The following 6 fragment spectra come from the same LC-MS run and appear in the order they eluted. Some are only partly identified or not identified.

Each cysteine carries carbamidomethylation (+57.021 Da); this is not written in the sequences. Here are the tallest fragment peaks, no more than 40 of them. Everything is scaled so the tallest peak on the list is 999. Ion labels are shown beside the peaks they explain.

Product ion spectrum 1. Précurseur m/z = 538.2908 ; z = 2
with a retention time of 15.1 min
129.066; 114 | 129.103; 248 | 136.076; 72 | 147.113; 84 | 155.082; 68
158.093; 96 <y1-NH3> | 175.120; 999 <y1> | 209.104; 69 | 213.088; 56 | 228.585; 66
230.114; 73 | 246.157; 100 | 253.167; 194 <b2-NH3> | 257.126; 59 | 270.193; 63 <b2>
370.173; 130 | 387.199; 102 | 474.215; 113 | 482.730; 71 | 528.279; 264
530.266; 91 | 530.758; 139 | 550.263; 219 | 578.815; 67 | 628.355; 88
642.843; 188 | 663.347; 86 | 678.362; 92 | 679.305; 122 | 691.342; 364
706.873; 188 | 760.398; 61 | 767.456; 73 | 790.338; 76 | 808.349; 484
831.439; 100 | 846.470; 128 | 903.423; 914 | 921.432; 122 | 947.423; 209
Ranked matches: {"RLTENMRR": "25%"}
Measured neutral mass: 1074.567 Da

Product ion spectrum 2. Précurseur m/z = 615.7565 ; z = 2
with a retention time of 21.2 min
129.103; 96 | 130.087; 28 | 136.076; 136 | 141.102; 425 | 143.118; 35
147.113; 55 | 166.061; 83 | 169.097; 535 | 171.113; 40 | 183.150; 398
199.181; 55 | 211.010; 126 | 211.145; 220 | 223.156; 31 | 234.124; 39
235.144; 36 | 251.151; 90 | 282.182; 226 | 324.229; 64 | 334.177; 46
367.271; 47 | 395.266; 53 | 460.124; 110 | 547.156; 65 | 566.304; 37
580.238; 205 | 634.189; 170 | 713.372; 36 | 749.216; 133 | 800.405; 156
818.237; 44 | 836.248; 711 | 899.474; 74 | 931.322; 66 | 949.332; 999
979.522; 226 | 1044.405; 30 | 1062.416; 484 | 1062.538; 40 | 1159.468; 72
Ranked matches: no confident match
Measured neutral mass: 1229.498 Da

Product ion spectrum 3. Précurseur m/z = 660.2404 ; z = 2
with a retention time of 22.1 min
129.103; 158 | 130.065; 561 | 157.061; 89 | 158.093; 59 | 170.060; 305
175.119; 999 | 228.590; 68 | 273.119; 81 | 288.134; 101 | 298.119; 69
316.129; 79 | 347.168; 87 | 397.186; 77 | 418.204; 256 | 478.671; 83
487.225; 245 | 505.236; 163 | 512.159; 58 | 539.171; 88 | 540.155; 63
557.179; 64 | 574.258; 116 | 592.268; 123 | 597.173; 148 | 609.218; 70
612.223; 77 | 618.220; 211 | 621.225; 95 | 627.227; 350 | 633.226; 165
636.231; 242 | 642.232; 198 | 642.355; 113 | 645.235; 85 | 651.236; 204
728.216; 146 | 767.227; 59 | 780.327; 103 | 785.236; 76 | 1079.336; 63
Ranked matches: no peptide assigned
Measured neutral mass: 1318.466 Da

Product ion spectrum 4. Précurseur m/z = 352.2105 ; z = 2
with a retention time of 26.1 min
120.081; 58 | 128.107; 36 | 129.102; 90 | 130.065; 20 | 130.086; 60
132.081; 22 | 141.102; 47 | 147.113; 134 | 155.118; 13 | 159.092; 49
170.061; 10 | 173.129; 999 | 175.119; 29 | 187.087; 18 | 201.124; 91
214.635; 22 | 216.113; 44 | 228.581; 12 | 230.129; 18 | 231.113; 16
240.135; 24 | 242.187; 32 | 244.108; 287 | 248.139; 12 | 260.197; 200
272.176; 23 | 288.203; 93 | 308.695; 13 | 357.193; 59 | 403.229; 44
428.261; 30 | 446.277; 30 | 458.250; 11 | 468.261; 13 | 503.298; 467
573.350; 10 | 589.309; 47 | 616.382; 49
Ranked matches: no peptide assigned
Measured neutral mass: 702.406 Da

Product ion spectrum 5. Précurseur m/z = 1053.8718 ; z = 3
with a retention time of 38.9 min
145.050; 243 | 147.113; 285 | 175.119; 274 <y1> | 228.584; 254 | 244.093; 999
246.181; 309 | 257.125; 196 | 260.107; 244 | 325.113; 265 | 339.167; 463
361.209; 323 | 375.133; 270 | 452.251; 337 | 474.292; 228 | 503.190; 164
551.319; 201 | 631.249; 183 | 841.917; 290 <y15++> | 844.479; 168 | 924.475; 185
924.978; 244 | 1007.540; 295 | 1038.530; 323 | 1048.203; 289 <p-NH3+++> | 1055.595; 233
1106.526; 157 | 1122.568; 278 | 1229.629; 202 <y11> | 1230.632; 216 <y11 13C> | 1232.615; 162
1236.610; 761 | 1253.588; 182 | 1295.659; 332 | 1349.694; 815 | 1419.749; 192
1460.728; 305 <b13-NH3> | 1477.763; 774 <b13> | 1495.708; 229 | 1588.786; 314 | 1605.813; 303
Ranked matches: {"SLFTTLTTRPVMEPPCVGNLNNSLDLNR": "50%"}
Measured neutral mass: 3158.594 Da
Probably co-isolated: DQMQQQLNDYEQLLDVK (2+), giving y1 147.113, b2 244.093, y2 246.181, y3 361.209, b3 375.133, y4 474.292, b4 503.190, b5 631.249, y7 844.479, y8 1007.540, y9 1122.568, y10 1236.610, y11 1349.694, y13 1605.813

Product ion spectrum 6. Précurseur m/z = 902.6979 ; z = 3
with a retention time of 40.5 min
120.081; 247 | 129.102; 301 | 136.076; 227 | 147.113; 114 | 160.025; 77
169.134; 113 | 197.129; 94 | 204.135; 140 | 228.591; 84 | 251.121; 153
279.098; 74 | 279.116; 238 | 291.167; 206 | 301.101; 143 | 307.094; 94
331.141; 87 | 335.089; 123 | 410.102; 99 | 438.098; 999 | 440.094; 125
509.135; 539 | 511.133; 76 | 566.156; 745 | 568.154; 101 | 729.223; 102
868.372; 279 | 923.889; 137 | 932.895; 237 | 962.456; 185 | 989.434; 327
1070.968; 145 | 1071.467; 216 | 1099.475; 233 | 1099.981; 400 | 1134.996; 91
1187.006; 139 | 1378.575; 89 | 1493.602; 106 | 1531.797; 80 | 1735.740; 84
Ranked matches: no peptide assigned
Measured neutral mass: 2705.072 Da

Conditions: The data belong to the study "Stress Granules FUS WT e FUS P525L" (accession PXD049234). Material from Homo sapiens was analysed. The study characterises the protein content of stress granules in a neural human cell model carrying wild-type FUS or the ALS-linked FUS P525L mutant. Stress granules induced by arsenite were immunoprecipitated through GFP-tagged G3BP1, with beads-only controls, in triplicate. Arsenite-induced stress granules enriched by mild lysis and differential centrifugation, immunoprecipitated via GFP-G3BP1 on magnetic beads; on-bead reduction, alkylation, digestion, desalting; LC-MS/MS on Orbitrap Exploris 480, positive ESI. The sample: material: stress granule immunoprecipitate; genotype: FUS P525L; treatment: anti-GFP pull-down (GFP-G3BP1); stress: sodium arsenite 0.5 mM. Proteins were subjected to digestion with trypsin. Spectra from Orbitrap Exploris 480, fragmentation method HCD.